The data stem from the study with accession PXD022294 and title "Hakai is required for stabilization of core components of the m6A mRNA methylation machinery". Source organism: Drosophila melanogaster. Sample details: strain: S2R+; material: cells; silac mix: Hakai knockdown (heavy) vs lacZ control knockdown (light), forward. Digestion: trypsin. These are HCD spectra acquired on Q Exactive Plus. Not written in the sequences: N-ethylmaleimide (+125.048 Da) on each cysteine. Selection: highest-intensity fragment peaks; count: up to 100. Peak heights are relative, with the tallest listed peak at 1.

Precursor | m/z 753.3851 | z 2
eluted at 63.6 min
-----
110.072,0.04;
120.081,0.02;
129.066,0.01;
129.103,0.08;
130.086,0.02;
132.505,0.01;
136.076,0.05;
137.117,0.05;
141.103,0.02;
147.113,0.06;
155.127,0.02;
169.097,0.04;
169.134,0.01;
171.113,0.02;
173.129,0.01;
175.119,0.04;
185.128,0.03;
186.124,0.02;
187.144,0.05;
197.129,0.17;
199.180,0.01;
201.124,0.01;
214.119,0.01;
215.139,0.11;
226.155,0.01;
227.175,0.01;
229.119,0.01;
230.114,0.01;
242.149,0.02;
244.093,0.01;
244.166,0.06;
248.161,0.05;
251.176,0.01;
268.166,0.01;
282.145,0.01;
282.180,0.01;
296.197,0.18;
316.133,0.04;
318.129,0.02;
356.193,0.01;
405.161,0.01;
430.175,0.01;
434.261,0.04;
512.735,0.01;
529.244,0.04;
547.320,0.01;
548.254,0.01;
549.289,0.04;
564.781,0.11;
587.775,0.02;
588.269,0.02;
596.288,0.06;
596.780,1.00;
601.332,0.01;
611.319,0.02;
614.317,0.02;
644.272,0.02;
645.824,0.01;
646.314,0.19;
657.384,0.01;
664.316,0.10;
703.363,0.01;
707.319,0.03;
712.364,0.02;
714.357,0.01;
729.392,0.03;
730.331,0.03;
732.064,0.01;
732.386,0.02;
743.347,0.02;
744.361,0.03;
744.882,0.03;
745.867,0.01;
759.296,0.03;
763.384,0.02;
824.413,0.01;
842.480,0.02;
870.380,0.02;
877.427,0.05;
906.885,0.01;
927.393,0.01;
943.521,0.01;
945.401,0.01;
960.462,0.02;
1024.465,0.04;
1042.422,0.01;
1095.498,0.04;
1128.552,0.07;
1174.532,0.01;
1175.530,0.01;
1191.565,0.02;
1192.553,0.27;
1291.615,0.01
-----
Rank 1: LTVPAM[+15.9949]NVN[+0.9840]DSVTK
Estimated probability: 0.98
Next best: none close
Elemental formula: C63H108N16O24S | Error: +7.5 ppm | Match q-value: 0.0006 | Protein match: Adenosylhomocysteinase-like 1 (AhcyL1, Q9VZX9) | Organism: Drosophila melanogaster
Matched peaks: y1 +K (147.113) | y2 +T (248.161) | y4 +SV (434.261) | y5 +D (549.289) | y6 +N[+0.9840] (664.316) | y7 +V (763.384) | y8 +N (877.427) | y9 +M[+15.9949] (1024.465) | y9 2+ (512.735) | y10 +A (1095.498) | y10 2+ (548.254) | y11 +P (1192.553) | y11 2+ (596.780) | y12 +V (1291.615) | y12 2+ (646.314) | b2 +LT (215.139) | y1-H2O (129.103) | y1-NH3 (130.086) | y9-CH4SO (960.462) | y11-CH4SO (1128.552) | y11-H2O (1174.532) | y11-NH3 (1175.530) | y11-CH4SO 2+ (564.781) | y11-H2O 2+ (587.775) | y11-NH3 2+ (588.269) | y12-CH4SO 2+ (614.317) | b2-H2O (197.129) | b3-H2O (296.197) | b6-H2O (611.319) | a2 (187.144) | int PA-CO (141.103) | int PA (169.097) | int TV-CO (173.129) | int NV-CO (186.124) | int TV (201.124) | int NV (214.119) | int VPA (268.166) | int PAM[+15.9949] (316.133) | int PAM[+15.9949]N (430.175) | int PAM[+15.9949]NV (529.244) | int PAM[+15.9949]NVN[+0.9840] (644.272)